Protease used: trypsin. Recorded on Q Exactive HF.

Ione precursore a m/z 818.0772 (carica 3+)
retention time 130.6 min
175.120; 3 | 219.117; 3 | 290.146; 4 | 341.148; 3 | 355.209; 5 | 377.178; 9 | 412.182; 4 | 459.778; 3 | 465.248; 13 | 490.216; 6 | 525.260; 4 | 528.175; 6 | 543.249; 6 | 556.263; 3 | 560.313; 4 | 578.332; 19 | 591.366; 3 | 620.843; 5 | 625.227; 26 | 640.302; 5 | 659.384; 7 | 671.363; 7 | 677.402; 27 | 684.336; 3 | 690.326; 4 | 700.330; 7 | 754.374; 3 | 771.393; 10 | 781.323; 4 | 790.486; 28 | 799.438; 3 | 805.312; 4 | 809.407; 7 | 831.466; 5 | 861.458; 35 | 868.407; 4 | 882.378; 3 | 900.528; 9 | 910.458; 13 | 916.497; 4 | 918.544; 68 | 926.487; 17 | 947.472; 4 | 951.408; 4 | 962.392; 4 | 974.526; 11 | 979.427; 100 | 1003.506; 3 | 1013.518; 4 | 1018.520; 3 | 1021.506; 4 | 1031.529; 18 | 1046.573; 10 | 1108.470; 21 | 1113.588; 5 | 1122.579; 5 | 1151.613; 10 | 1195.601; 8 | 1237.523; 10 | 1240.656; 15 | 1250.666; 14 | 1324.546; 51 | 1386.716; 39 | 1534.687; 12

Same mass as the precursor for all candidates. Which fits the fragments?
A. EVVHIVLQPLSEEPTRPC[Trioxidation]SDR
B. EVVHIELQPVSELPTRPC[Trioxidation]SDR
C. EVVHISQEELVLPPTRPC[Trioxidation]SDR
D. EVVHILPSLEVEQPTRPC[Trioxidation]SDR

(A)
Totals of matched b and y ions: 19 for A, 11 for B, 11 for C and 11 for D.

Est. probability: 0.90
Marked peaks: {"175.12": "y1", "290.15": "y2", "377.18": "y3", "528.18": "y4", "625.23": "y5", "781.32": "y6", "882.38": "y7", "979.43": "y8", "490.22": "y8++", "1108.47": "y9", "1237.52": "y10", "1324.55": "y11", "1534.69": "y13", "465.25": "b4", "578.33": "b5", "677.40": "b6", "790.49": "b7", "918.54": "b8", "459.78": "b8++", "962.39": "y8-NH3", "560.31": "b5-H2O", "659.38": "b6-H2O", "900.53": "b8-H2O", "355.21": "PTR internal", "556.26": "PLSEE internal"}